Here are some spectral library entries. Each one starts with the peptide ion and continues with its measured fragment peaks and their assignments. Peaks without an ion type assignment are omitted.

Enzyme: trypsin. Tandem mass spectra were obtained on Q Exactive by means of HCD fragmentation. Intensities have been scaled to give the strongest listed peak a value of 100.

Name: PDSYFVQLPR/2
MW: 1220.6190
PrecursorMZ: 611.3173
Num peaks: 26
101.071 6 Imm-Q
120.081 33 Imm-F
136.076 70 Imm-Y
175.119 15 y1
185.092 40 a2
213.087 69 b2
223.108 10 internal SY-CO
233.093 4 internal SY-H2O
251.103 6 internal SY
255.146 14 y2-NH3
272.172 30 y2
282.109 14 b3-H2O
300.120 50 b3
368.230 4 y3-NH3
385.256 18 y3
435.188 18 a4
445.173 11 b4-H2O
463.183 9 b4
496.288 5 y4-NH3
513.316 39 y4
759.452 100 y6
922.515 39 y7
1009.548 90 y8
1106.565 6 y9-H2O
1107.554 5 y9-NH3
1124.576 75 y9
Posterior probability: 99%

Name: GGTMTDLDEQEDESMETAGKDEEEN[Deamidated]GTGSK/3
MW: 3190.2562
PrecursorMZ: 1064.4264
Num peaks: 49
104.053 21 Imm-M
129.102 8 y1-H2O
188.104 9 a3
198.088 20 b3-H2O
205.101 11 internal TM-CO
216.098 71 b3
233.096 15 internal TM
291.166 13 y3
329.128 17 b4-H2O
347.138 11 b4
348.122 10 internal MTD
372.190 8 internal AGKD
373.136 9 internal DEQ
430.176 21 b5-H2O
448.188 12 b5
449.237 45 y5
545.200 22 b6-H2O
563.212 14 b6
564.272 10 y6
626.269 10 y12 2+
658.289 21 b7-H2O
676.296 11 b7
693.309 11 y7
712.316 9 y14 2+
822.350 9 y8
885.867 11 y17 2+
886.373 14 y17 2+ 13C
950.392 13 y18 2+
951.391 21 y9
1007.907 18 y19 2+
1058.767 16 p-NH3 3+
1066.419 25 y10
1072.430 34 y20 2+
1127.949 23 y21-NH3 2+
1136.465 25 y21 2+
1191.978 17 y22-H2O 2+
1200.990 40 y22 2+
1249.493 10 y23-H2O 2+
1251.532 29 y12
1258.487 82 y23 2+
1315.031 43 y24 2+
1322.569 15 y13
1363.547 8 y25-H2O 2+
1372.545 48 y25 2+
1414.574 15 y26-NH3 2+
1423.066 50 y26 2+
1423.574 100 y26 2+ 13C
1552.653 10 y15
1770.749 8 y17
Posterior probability: 99%

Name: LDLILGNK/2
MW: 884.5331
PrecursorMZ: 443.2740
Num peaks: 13
129.103 71 y1-H2O
130.087 29 y1-NH3
147.113 56 y1
201.124 63 a2
229.119 71 b2
261.157 34 y2
318.178 61 y3
342.203 50 b3
414.238 8 y4-NH3
431.262 100 y4
544.348 50 y5
657.430 62 y6
772.459 69 y7
Posterior probability: 90%
Not ruled out: IDLIGLNK (5%)